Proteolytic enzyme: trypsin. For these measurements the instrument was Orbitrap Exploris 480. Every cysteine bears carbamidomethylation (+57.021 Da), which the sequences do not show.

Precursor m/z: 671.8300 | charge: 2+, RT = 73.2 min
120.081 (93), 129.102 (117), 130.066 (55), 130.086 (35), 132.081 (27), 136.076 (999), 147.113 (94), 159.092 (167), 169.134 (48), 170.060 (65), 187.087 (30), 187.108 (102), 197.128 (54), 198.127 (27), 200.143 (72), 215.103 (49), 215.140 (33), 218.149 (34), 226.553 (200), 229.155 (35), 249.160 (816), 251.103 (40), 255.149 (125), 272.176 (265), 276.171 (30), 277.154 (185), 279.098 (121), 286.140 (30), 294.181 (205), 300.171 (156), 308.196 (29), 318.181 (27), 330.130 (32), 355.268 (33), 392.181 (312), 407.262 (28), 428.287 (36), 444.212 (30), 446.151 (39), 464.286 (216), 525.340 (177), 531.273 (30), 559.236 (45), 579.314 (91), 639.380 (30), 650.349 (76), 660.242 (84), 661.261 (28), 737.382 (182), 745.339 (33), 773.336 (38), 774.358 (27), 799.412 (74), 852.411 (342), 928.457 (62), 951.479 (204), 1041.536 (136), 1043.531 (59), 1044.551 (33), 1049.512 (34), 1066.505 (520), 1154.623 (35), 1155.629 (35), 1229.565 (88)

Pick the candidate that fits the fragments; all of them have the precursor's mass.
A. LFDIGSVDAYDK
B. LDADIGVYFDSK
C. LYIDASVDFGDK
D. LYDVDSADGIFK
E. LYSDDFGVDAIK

Answer: D (LYDVDSADGIFK).

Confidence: 99%
Peaks accounted for: 120.081 (Imm-F); 129.102 (y_1-H2O); 130.086 (y_1-NH3); 136.076 (Imm-Y); 147.113 (y_1); 187.108 (internal DV-CO); 215.103 (internal DV); 249.160 (a_2); 251.103 (internal YD-CO); 276.171 (y_2-H2O); 277.154 (b_2); 279.098 (internal YD); 286.140 (internal DGI); 294.181 (y_2); 318.181 (internal GIF); 330.130 (internal DVD); 392.181 (b_3); 407.262 (y_3); 464.286 (y_4); 579.314 (y_5); 650.349 (y_6); 737.382 (y_7); 852.411 (y_8); 951.479 (y_9); 1066.505 (y_10); 1229.565 (y_11)
Further peaks fit a co-eluting peptide: WLLECNPPLAK (2+, m/z 670.86): 218.149 (y_2); 300.171 (b_2); 428.287 (y_4); 525.340 (y_5); 639.380 (y_6); 799.412 (y_7); 928.457 (y_8); 1041.536 (y_9); 1154.623 (y_10)